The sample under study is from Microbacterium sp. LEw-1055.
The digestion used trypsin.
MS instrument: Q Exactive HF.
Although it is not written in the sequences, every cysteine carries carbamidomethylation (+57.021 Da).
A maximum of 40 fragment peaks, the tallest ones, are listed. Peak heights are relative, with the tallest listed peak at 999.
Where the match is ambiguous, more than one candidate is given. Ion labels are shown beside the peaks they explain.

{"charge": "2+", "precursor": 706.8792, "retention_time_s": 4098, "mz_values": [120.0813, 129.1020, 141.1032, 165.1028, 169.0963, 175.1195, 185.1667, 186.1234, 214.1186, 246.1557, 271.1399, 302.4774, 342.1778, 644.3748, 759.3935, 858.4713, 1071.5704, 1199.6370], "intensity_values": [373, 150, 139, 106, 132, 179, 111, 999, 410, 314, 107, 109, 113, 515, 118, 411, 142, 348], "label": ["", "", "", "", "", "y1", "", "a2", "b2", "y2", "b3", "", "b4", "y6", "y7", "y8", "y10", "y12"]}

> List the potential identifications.
* NVGANVVDGIVEAR (0.99)

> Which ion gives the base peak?
That's a2 at m/z 186.1234, in other words the first 2 residues (NV), charge 1+, minus CO.

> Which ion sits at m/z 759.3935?
You are looking at y7 at m/z 759.3935, which corresponds to the last 7 residues (DGIVEAR), charge 1+.